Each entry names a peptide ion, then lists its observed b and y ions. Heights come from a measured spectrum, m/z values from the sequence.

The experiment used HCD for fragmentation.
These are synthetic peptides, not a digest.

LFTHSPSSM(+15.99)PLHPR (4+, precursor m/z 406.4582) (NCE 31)
175.119	10	y1
205.119	4	y3²⁺
250.137	1	b4²⁺
261.160	1	b2
261.661	1	y4²⁺
272.172	35	y2
310.187	23	y5²⁺
346.511	4	y9³⁺
383.705	6	y6²⁺
409.231	43	y3
421.208	9	y11³⁺
427.221	4	y7²⁺
454.891	5	y12³⁺
470.737	6	y8²⁺
503.914	6	y13³⁺
519.263	17	y9²⁺
522.315	10	y4
562.779	10	y10²⁺
619.367	100	y5
631.309	2	y11²⁺
766.403	2	y6
853.435	5	y7
940.467	5	y8

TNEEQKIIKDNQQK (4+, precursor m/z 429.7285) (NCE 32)
147.113	45	y1
216.098	74	b2
275.171	18	y2
329.526	2	y8³⁺
345.140	6	b3
380.701	60	y6²⁺
403.230	9	y3
414.910	3	y10³⁺
437.243	58	y7²⁺
457.925	4	y11³⁺
474.183	3	b4
493.785	51	y8²⁺
500.939	8	y12³⁺
517.273	58	y4
523.934	2	b13³⁺
538.953	10	y13³⁺
557.833	32	y9²⁺
600.317	3	b10²⁺
621.862	13	y10²⁺
632.300	100	y5
657.338	3	b11²⁺
686.383	27	y11²⁺
730.337	2	b6
750.904	15	y12²⁺
760.395	82	y6
873.479	38	y7
986.563	16	y8
1114.658	4	y9

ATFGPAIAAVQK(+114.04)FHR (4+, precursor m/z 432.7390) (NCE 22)
173.092	9	b2
175.119	5	y1
310.175	2	y6³⁺
312.178	4	y2
333.854	2	y7³⁺
357.533	9	y8³⁺
377.182	4	b4
395.228	5	y9³⁺
415.225	6	y5²⁺
451.258	35	y11³⁺
459.246	4	y3
464.759	26	y6²⁺
470.265	4	y12³⁺
474.235	3	b5
500.278	46	y7²⁺
519.288	7	y13³⁺
535.796	100	y8²⁺
545.272	22	b6
592.338	23	y9²⁺
627.857	9	y10²⁺
635.351	3	b12²⁺
658.356	7	b7
676.383	13	y11²⁺
701.384	6	y4
704.894	22	y12²⁺
829.443	4	y5

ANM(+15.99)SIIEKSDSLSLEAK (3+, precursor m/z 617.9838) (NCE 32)
147.113	26	y1
186.087	48	b2
218.150	55	y2
333.123	20	b3
347.193	12	y3
420.155	7	b4
460.277	17	y4
533.239	5	b5
539.293	39	y10²⁺
547.309	59	y5
603.814	38	y11²⁺
660.356	95	y12²⁺
716.898	47	y13²⁺
747.425	44	y7
753.379	2	b14²⁺
760.414	100	y14²⁺
775.365	2	b7
833.932	71	y15²⁺
862.452	30	y8
890.953	10	y16²⁺
949.484	75	y9
1077.579	28	y10
1206.621	22	y11
1319.705	9	y12

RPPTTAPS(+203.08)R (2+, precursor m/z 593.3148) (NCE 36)
175.119	42	y1
254.161	3	b2
515.264	18	y8²⁺
624.346	9	b6
932.468	22	y7
1011.511	17	b8
1029.521	100	y8

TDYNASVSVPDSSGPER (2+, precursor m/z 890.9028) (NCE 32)
175.119	5	y1
217.082	7	b2
380.145	5	b3
401.214	2	y3
458.236	4	y4
494.188	5	b4
545.268	3	y5
565.225	12	b5
632.300	32	y6
652.257	3	b6
747.327	2	y7
751.326	2	b7
844.380	100	y8
943.448	15	y9
1030.480	62	y10
1129.548	20	y11
1216.580	32	y12
1287.618	11	y13
1401.661	5	y14

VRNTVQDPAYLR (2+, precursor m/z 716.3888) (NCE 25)
175.119	6	y1
256.177	2	b2
619.356	100	y5
734.383	1	y6
813.421	96	b7
862.442	2	y7
981.511	1	b9
1144.575	2	b10
1176.601	4	y10
1257.659	3	b11

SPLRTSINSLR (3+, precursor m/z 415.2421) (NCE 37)
175.119	75	y1
185.092	8	b2
227.642	1	b4²⁺
278.166	15	b5²⁺
288.203	19	y2
375.235	45	y3
473.775	20	y8²⁺
489.278	100	y4
530.317	83	y9²⁺
555.325	37	b5
578.844	42	y10²⁺
602.362	14	y5
642.357	26	b6
689.394	12	y6
790.442	25	y7
869.484	4	b8

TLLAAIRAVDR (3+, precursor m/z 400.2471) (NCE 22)
175.119	2	y1
215.139	11	b2
400.741	4	y7²⁺
436.259	19	y8²⁺
492.801	100	y9²⁺
549.343	7	y10²⁺

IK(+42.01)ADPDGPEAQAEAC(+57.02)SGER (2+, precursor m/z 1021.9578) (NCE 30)
175.119	11	y1
284.197	100	b2
355.234	30	b3
361.183	8	y3
448.215	13	y4
470.261	42	b4
608.246	16	y5
679.283	27	y6
681.291	7	y13²⁺
739.362	7	b7
787.331	48	y15²⁺
808.325	21	y7
844.844	4	y16²⁺
879.362	32	y8
880.363	14	y17²⁺
1007.421	23	y9
1036.495	3	b10
1078.458	24	y10
1207.501	3	y11
1304.554	26	y12
1361.575	55	y13
1476.602	3	y14
1573.655	63	y15
1688.682	4	y16
1759.719	9	y17

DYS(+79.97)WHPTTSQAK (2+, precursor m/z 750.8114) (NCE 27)
147.113	7	y1
218.150	6	y2
279.098	2	b2
346.208	2	y3
433.241	3	y4
435.227	6	y8²⁺
446.096	3	b3
528.267	19	y9²⁺
534.288	3	y5
611.766	7	y10²⁺
635.336	4	y6
693.298	24	y11²⁺
732.389	100	y7
769.234	11	b5
869.448	22	y8
1055.527	13	y9
1354.510	2	b11

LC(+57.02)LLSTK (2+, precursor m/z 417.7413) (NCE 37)
147.113	44	y1
248.160	49	y2
274.122	93	b2
335.193	100	y3
387.206	34	b3
448.277	45	y4
561.361	34	y5
721.391	29	y6

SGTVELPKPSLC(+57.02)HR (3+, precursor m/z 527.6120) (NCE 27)
145.061	5	b2
175.119	3	y1
246.108	14	b3
345.177	2	b4
385.192	11	y6²⁺
449.240	3	y7²⁺
472.209	3	y3
474.219	2	b5
497.766	45	y8²⁺
554.308	34	y9²⁺
587.304	1	b6
618.830	100	y10²⁺
668.364	53	y11²⁺
672.325	3	y5
718.888	23	y12²⁺
747.398	11	y13²⁺
769.377	23	y6
994.525	5	y8